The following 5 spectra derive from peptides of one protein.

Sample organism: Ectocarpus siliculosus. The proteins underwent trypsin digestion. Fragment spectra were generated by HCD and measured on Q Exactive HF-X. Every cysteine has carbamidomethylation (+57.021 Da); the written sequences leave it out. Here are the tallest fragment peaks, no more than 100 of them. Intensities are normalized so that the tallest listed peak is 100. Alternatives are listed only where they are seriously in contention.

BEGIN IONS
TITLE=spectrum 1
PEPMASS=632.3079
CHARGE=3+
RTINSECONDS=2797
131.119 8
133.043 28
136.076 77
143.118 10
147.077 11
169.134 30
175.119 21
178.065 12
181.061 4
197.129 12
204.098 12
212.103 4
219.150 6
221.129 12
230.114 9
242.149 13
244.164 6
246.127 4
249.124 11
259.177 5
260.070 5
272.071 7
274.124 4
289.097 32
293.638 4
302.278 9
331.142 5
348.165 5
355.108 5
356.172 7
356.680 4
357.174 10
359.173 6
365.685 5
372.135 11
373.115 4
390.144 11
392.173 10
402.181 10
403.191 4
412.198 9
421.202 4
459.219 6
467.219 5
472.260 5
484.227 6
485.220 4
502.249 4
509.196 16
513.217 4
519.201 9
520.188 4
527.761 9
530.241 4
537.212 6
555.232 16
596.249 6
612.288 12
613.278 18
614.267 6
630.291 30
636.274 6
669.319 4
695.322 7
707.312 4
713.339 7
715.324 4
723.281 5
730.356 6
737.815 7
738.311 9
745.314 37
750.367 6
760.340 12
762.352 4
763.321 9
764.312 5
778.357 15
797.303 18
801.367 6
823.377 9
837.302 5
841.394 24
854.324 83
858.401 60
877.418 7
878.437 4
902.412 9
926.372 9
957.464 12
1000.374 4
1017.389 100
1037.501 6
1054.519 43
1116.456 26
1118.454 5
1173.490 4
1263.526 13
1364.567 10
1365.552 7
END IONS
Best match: AFHQQTQPVIDYYER (99%)
Fragment ions: {"Imm-Y": 136.076, "y6": 858.401, "y8": 1054.519, "y5": 745.314, "y4": 630.291, "b7": 841.394, "y1": 175.119, "y7": 957.464, "b5": 612.288, "b6²⁺": 357.174, "b7-H2O": 823.377, "y8²⁺": 527.761, "b7-H2O²⁺": 412.198, "b6-H2O": 695.322, "b6": 713.339, "b3": 356.172, "b4": 484.227, "b9": 1037.501, "b6-H2O²⁺": 348.165, "y3": 467.219, "b7²⁺": 421.202}

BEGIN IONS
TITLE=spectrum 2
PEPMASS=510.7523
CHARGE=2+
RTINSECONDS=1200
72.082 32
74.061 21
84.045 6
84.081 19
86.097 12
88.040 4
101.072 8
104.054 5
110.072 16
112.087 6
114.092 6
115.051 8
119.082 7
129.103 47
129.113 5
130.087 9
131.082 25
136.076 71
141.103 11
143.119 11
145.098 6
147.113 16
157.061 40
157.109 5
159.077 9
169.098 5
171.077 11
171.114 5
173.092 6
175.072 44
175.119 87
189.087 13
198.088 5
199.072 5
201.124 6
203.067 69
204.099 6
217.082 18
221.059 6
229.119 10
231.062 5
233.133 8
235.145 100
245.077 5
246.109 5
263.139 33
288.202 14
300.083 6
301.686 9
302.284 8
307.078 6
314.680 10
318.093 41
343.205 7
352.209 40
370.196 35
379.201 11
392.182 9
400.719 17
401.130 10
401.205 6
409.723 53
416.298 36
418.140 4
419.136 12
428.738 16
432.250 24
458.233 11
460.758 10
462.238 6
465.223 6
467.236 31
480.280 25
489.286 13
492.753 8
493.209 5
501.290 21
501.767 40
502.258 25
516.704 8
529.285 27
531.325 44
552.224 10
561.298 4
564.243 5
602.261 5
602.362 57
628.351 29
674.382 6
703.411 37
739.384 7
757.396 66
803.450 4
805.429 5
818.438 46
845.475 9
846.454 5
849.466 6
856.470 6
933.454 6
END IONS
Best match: SDDTADKLR (99%)
Fragment ions: {"y1": 175.119, "b2": 203.067, "y5": 602.362, "y7²⁺": 409.723, "y7": 818.438, "y4": 531.325, "a2": 175.072, "b3": 318.093, "y6²⁺": 352.209, "y6": 703.411, "y3": 416.298, "y8²⁺": 467.236, "Imm-T": 74.061, "Imm-K-NH3": 84.081, "y7-H2O²⁺": 400.719, "y2": 288.202, "b4": 419.136, "Imm-L/I": 86.097, "y8-H2O²⁺": 458.233, "b4-H2O": 401.130, "y5²⁺": 301.686, "y6-H2O²⁺": 343.205, "b3-H2O": 300.083, "Imm-R-NH3": 112.087, "y7-NH3²⁺": 401.205, "Imm-R": 129.113, "y1-H2O": 157.109, "Imm-D": 88.040}

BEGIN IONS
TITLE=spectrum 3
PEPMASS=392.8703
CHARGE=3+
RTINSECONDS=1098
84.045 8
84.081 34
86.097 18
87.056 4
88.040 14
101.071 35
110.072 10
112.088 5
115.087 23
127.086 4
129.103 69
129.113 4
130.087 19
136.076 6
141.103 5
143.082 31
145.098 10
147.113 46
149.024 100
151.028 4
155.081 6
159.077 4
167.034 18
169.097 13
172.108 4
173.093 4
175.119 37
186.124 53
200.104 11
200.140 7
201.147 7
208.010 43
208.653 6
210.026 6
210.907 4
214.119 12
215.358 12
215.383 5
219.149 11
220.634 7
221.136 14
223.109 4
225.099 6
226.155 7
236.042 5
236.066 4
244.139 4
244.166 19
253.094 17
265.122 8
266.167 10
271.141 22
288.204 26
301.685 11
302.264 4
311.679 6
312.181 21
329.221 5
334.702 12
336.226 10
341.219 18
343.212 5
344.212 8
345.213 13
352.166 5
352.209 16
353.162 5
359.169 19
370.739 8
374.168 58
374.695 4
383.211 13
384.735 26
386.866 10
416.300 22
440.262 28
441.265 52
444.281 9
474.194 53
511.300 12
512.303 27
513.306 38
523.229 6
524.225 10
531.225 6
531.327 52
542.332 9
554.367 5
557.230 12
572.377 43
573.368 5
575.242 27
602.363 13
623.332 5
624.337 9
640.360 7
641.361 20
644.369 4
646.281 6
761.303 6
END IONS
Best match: RSDDTADKLR (99%)
Fragment ions: {"b4": 474.194, "y4": 531.327, "y1": 175.119, "Imm-K-NH3": 84.081, "b5": 575.242, "y2": 288.204, "y3": 416.300, "b3": 359.169, "Imm-L/I": 86.097, "y6²⁺": 352.209, "Imm-D": 88.040, "y5": 602.363, "b5-H2O": 557.230, "y5²⁺": 301.685, "precursor-H2O³⁺": 386.866, "y4²⁺": 266.167, "y3-NH3²⁺": 200.140, "b7": 761.303, "y3²⁺": 208.653, "b6": 646.281, "Imm-R-NH3": 112.088, "a1": 129.113, "b2": 244.139}

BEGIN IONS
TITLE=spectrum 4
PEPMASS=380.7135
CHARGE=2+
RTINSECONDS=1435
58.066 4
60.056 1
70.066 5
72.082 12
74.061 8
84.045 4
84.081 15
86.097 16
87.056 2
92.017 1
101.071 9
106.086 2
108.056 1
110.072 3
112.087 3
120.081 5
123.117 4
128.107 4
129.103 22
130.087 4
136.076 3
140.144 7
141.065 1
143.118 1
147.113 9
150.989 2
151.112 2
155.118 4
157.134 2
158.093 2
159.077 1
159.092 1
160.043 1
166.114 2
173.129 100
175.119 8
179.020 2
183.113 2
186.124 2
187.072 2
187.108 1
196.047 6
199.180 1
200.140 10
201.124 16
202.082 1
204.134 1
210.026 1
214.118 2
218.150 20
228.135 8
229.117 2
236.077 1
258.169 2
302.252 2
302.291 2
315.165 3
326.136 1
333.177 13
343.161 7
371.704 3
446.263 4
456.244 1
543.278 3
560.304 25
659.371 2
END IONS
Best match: TVNIDAK (99%)
Fragment ions: {"a2": 173.129, "y5": 560.304, "y1-H2O": 129.103, "y2": 218.150, "Imm-L/I": 86.097, "b2": 201.124, "Imm-K-NH3": 84.081, "y3": 333.177, "Imm-V": 72.082, "y2-H2O": 200.140, "y1": 147.113, "a1": 74.061, "internal-NI": 228.135, "internal-NID": 343.161, "y1-NH3": 130.087, "y4": 446.263, "b5": 543.278, "b3": 315.165, "Imm-N": 87.056, "b2-H2O": 183.113, "internal-VN-CO": 186.124, "internal-ID": 229.117, "internal-DA": 187.072, "internal-VN": 214.118, "y6": 659.371, "internal-DA-CO": 159.077}

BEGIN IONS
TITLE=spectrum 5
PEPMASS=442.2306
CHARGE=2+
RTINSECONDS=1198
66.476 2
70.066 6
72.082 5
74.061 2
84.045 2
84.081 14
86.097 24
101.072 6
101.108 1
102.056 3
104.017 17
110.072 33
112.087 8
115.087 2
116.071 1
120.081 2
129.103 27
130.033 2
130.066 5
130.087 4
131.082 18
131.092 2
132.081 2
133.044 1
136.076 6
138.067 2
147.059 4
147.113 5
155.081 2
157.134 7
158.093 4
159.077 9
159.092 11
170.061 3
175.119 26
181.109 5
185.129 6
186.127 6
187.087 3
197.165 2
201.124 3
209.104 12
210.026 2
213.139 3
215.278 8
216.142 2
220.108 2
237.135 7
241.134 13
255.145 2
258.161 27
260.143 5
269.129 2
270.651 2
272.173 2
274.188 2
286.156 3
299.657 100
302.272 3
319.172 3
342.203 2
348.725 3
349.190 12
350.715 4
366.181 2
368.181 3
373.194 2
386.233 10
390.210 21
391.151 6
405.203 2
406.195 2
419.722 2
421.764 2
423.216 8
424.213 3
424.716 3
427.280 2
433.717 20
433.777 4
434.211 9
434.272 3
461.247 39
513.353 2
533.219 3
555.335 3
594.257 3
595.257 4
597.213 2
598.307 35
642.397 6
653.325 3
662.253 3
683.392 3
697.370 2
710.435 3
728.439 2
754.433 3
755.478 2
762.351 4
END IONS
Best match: WVHAASGR (99%)
Fragment ions: {"y6²⁺": 299.657, "y5": 461.247, "y6": 598.307, "Imm-H": 110.072, "a2": 258.161, "y1": 175.119, "y4": 390.210, "precursor-NH3²⁺": 433.717, "internal-AS-CO": 131.082, "internal-HA": 209.104, "y7²⁺": 349.190, "Imm-W": 159.092, "internal-AS": 159.077, "b3": 423.216, "Imm-R-NH3": 112.087, "internal-VH": 237.135, "Imm-V": 72.082, "internal-HA-CO": 181.109, "y1-NH3": 158.093, "b2": 286.156, "y3": 319.172, "y7": 697.370, "b3-H2O": 405.203}

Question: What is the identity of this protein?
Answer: Adenylate kinase (adenylate, D7FV44).

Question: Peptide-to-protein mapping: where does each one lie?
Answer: WVHAASGR (150-157), RSDDTADKLR (182-191), SDDTADKLR (183-191), AFHQQTQPVIDYYER (196-210), TVNIDAK (214-220).

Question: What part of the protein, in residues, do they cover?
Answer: The sequence coverage is 40 of 239 residues, equal to 17%.